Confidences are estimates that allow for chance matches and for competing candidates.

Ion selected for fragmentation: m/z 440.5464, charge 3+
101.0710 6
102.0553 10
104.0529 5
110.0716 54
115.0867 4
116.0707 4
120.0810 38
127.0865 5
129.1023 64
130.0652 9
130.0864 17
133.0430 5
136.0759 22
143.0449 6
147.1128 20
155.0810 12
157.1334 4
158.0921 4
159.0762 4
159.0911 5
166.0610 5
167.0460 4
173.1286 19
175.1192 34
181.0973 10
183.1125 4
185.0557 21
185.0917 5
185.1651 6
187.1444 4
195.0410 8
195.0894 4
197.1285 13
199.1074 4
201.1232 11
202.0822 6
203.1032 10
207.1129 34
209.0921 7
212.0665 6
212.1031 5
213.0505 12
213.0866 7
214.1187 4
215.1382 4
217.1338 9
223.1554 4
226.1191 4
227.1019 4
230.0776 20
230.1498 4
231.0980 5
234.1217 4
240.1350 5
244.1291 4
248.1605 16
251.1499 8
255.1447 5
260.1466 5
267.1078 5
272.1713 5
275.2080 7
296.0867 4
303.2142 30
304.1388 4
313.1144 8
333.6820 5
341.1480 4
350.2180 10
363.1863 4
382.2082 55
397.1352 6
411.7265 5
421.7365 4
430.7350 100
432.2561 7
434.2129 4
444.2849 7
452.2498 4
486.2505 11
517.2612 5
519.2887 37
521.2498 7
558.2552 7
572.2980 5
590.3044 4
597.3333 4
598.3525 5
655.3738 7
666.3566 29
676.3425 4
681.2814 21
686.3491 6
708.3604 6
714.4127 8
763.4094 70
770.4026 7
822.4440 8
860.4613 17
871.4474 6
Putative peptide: DNTEPPFSEKR, probability 99%
Modifications: none | Elemental formula: C56H86N16O21 | Calculated mass: 1318.6153 Da | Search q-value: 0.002
Ions assigned:
m/z 175.1192: y1
m/z 303.2142: y2
m/z 432.2561: y3
m/z 519.2887: y4
m/z 260.1466: y4++
m/z 666.3566: y5
m/z 333.6820: y5++
m/z 763.4094: y6
m/z 382.2082: y6++
m/z 860.4613: y7
m/z 430.7350: y7++
m/z 230.0776: b2
m/z 158.0921: y1-NH3
m/z 486.2505: y8-H2O++
m/z 212.0665: b2-H2O
m/z 213.0505: b2-NH3
m/z 313.1144: b3-H2O
m/z 202.0822: a2
m/z 199.1074: internal EP-CO
m/z 203.1032: internal TE-CO
m/z 209.0921: internal EP-H2O
m/z 213.0866: internal TE-H2O
m/z 227.1019: internal EP
m/z 231.0980: internal TE
m/z 558.2552: internal PPFSE
m/z 686.3491: internal PPFSEK
m/z 102.0553: imm(E)
m/z 120.0810: imm(F)

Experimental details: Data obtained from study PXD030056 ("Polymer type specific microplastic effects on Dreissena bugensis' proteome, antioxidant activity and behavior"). Taxon: Dreissena rostriformis bugensis. Digested with trypsin. Measurements were performed with Q Exactive HF-X as the instrument.